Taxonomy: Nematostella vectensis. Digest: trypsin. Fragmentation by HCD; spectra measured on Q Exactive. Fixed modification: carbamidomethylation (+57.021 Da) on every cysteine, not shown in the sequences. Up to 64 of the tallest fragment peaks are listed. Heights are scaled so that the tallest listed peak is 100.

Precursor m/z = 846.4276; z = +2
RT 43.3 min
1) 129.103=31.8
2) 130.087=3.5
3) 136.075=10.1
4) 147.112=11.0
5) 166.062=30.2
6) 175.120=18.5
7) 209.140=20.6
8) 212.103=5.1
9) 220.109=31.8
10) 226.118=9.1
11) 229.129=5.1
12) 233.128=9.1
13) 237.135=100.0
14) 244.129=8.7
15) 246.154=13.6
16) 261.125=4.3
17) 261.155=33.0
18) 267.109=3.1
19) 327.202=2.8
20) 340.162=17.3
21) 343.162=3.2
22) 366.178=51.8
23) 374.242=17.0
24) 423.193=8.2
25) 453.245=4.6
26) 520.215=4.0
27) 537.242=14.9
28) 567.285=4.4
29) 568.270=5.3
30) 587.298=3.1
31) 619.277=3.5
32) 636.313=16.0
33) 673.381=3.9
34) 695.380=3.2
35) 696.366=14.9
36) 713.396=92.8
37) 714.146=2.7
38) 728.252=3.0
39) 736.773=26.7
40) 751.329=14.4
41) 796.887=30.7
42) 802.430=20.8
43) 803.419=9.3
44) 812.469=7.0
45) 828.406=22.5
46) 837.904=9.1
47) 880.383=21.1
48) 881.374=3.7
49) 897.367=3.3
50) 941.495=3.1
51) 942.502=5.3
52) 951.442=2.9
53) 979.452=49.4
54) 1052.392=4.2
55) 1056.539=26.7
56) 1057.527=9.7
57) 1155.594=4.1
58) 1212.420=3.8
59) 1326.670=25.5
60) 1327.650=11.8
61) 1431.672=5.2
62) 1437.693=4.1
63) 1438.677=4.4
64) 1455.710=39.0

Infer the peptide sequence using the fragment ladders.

Since the precursor at m/z 846.4276 has charge 2+, its neutral mass is 1690.841 Da.

The y series is read from the C-terminus and starts from water plus a proton (19.018):
y1 147.112: +128.094 = K
y2 261.155: +114.043 = N
y3 374.242: +113.087 = L/I
y? 713.396: +339.154 = an unresolved gap
y? 812.469: +99.073 = V
y? 941.495: +129.026 = E
y? 1056.539: +115.044 = D
y? 1155.594: +99.055 = V
y? 1326.670: +171.076 = a gap consistent with G + N
y? 1455.710: +129.040 = E
From the last y ion to the intact peptide (MH+): 236.14 = a gap consistent with H + V

The b ladder begins at 1.007 (a proton) and is read from the N-terminus:
b2 237.135: +236.128 = a gap consistent with H + V
b3 366.178: +129.043 = E
b4 423.193: +57.015 = G
b5 537.242: +114.049 = N
b6 636.313: +99.071 = V
b7 751.329: +115.016 = D
b8 880.383: +129.054 = E
b9 979.452: +99.069 = V
b? 1431.672: +452.220 = an unresolved gap
Delta mass, final b ion to full peptide (MH+ minus water): 242.17 = an unresolved gap

From these steps alone: {236.128}EGNVDEV{339.154}LNK. Mass does not tell L from I, so L stands for either.

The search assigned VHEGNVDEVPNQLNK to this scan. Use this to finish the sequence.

236.128 Da is VH, whose residues add up to 236.127.
339.154 Da is PNQ, whose residues add up to 339.154.
The peptide's calculated mass is 1690.827 Da.

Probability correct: 0.99
Peaks accounted for:
m/z 147.112: y1
m/z 261.155: y2
m/z 374.242: y3
m/z 713.396: y6
m/z 812.469: y7
m/z 941.495: y8
m/z 1056.539: y9
m/z 1155.594: y10
m/z 1326.670: y12
m/z 1455.710: y13
m/z 796.887: y14^2
m/z 237.135: b2
m/z 366.178: b3
m/z 423.193: b4
m/z 537.242: b5
m/z 636.313: b6
m/z 751.329: b7
m/z 880.383: b8
m/z 979.452: b9
m/z 1431.672: b13
m/z 129.103: y1-H2O
m/z 130.087: y1-NH3
m/z 244.129: y2-NH3
m/z 696.366: y6-NH3
m/z 1437.693: y13-H2O
m/z 1438.677: y13-NH3
m/z 520.215: b5-NH3
m/z 619.277: b6-NH3
m/z 209.140: a2
m/z 837.904: precursor-NH3^2
m/z 212.103: internal PN
m/z 267.109: internal HE
m/z 340.162: internal PNQ
m/z 453.245: internal PNQL
m/z 567.285: internal PNQLN